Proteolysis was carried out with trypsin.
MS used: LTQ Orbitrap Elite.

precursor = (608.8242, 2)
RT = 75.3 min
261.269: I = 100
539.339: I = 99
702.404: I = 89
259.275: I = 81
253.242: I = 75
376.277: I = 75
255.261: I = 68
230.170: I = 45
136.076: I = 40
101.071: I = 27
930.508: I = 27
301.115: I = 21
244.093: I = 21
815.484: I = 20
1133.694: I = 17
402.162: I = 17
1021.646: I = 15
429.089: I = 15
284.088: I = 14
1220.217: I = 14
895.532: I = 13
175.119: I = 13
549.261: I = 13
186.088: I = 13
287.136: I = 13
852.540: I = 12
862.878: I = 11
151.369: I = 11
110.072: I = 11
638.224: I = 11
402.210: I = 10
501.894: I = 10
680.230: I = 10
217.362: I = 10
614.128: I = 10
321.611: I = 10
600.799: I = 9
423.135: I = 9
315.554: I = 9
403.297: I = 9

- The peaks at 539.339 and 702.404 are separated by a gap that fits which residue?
  The difference is 163.065, which corresponds to tyrosine (Y), residue mass 163.063.

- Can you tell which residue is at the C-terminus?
  It is lysine (K).

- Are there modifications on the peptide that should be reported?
  Modified: yes (a TMT 6/10/11-plex tag on K8).

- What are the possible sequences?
  TGQDLYYK(+229.16), probability 0.99

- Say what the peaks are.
  539.339: y2
702.404: y3
376.277: y1
230.170: whole tag
136.076: immonium Y
101.071: immonium Q
930.508: y5
301.115: GQD internal
815.484: y4
402.162: b4
287.136: b3

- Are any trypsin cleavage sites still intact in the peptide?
  No site was missed.

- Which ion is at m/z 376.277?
  It is y1 at m/z 376.277: the last residue (K), charge 1+.

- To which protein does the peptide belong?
  Vacuolar protein sorting-associated protein 13A/C (MGAL_10B005636, A0A8B6GM30), residues 1159 to 1166.

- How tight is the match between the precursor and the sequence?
  Theory gives m/z 608.8242; the error is then 0.0 ppm.